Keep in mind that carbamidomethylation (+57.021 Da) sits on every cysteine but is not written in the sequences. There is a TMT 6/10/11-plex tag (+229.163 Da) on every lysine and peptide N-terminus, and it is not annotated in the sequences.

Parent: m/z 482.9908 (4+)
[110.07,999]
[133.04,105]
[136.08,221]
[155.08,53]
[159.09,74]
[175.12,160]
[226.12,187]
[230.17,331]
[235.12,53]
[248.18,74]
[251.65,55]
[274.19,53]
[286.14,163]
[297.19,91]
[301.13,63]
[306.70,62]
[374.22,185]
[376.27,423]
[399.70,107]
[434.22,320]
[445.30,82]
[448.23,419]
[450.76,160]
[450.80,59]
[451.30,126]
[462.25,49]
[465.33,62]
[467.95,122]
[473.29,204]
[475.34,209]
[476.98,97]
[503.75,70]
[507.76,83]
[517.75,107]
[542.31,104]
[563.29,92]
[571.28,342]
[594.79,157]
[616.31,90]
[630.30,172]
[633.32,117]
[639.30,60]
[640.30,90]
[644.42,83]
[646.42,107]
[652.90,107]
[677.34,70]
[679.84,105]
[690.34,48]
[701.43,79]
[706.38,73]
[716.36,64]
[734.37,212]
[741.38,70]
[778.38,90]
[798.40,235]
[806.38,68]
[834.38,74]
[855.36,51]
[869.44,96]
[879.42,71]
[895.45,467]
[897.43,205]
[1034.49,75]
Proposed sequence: GSVCTYHPGAVHCVR
Posterior probability: 99%
Modified residues: only the fixed ones
Chemical formula: C79[13C]4H130N25[15N]O23S2
Monoisotopic mass: 1927.9348 Da
Explained intensity: 69%
Bonds covered: 13 of 14
Neutral mass: 1927.934 Da
Residues the ladder does not order: G1-S2
Fragment matches: 110.07 = imm. H; 133.04 = imm. C(cam); 136.08 = imm. Y; 155.08 = int. PG; 175.12 = y1; 226.12 = int. PGA; 230.17 = tag ion; 235.12 = int. HP; 274.19 = y2; 286.14 = y4++; 301.13 = int. YH; 374.22 = b2; 399.70 = y7++; 434.22 = y3; 445.30 = a3; 448.23 = y8++; 462.25 = int. PGAVH; 473.29 = b3; 517.75 = b7++; 571.28 = y4; 594.79 = b9++; 630.30 = b10++; 633.32 = b4; 640.30 = y11-NH3++; 679.84 = b11++; 706.38 = a5; 716.36 = b5-H2O; 734.37 = b5; 741.38 = y6; 798.40 = y7; 869.44 = a6; 879.42 = b6-H2O; 895.45 = y8; 897.43 = b6; 1034.49 = b7

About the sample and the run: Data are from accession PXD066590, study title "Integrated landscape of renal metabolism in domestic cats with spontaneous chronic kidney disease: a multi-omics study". Source species: Felis catus. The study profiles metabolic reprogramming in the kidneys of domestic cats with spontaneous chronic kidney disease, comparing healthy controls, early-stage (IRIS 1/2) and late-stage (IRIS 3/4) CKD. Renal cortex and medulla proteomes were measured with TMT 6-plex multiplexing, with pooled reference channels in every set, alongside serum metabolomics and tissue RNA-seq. Proteins were digested with trypsin. Data acquired on Orbitrap Fusion Lumos.